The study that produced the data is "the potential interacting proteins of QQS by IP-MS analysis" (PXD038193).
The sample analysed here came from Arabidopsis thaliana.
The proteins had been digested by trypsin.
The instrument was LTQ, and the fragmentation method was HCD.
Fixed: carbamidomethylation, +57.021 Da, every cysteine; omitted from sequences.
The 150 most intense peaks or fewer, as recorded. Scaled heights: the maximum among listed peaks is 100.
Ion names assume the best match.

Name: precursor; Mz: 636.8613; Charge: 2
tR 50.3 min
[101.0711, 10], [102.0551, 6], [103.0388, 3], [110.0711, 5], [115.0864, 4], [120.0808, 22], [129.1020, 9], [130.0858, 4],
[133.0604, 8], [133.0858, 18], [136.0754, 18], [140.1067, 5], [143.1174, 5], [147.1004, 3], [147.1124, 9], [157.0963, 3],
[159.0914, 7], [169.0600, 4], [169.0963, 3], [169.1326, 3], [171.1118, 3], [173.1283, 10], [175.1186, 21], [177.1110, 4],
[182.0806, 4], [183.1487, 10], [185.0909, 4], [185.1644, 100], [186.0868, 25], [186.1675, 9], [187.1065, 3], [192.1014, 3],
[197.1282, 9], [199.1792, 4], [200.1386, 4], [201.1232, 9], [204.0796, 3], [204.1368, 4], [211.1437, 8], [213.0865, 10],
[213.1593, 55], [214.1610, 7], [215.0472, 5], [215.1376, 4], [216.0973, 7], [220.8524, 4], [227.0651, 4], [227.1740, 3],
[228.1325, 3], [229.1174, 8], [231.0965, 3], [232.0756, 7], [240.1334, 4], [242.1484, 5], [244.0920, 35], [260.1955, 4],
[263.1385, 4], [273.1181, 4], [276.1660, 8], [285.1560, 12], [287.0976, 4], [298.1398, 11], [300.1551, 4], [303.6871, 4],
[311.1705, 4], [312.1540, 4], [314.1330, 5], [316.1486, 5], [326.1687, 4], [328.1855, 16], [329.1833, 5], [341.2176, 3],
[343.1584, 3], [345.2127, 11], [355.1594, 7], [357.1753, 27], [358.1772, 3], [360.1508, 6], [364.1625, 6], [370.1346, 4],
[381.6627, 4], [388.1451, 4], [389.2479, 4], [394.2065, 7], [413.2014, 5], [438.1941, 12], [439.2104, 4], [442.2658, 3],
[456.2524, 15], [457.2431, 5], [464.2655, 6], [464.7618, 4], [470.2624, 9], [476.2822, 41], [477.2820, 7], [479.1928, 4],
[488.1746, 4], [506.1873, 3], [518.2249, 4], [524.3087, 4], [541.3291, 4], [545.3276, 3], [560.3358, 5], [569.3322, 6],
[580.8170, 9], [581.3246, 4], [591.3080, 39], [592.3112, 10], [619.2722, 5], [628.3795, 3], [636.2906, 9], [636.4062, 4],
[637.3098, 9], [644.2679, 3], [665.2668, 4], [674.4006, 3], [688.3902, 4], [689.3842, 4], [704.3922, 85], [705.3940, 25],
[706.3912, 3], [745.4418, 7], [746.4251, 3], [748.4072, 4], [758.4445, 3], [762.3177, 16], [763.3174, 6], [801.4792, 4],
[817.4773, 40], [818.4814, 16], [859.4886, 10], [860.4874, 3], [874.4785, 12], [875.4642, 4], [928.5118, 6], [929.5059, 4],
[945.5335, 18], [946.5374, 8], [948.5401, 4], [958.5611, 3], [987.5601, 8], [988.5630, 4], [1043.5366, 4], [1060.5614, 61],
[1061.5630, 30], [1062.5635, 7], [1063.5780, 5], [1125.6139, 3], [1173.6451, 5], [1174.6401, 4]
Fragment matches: 175.1186 y1, 276.1660 y2, 389.2479 y3, 476.2822 y4, 591.3080 y5, 704.3922 y6, 817.4773 y7, 945.5335 y8, 1060.5614 y9, 1173.6451 y10, 213.1593 b2, 328.1855 b3, 569.3322 b5, 928.5118 y8-17, 464.2655 y8-18^2, 1043.5366 y9-17, 185.1644 a2, 541.3291 a5, 173.1283 SL-28 internal, 197.1282 LT-18 internal, 199.1792 II-28 internal, 201.1232 SL internal, 215.1376 LT internal, 216.0973 DQ-28 internal, 227.1740 II internal, 229.1174 LD internal, 242.1484 QI internal, 244.0920 DQ internal, 298.1398 IDS-18 internal, 316.1486 IDS internal, 357.1753 LDQ internal, 470.2624 LDQI internal, 101.0711 imm. Q, 186.1675 a2+i, 214.1610 b2+i, 358.1772 LDQ internal+i, 477.2820 y4+i, 592.3112 y5+i, 705.3940 y6+i, 706.3912 y6+2i, 818.4814 y7+i, 946.5374 y8+i, 1061.5630 y9+i, 1062.5635 y9+2i, 1174.6401 y10+i
Proposed sequence: VLDQIIDSLTR, 0.99
Formula: C55H97N15O19 | Calculated monoisotopic mass: 1271.7085 Da | Matched intensity: 57% | Backbone bonds with an ion: 10 of 10 | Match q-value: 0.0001 | Order not fixed by the main ion series: none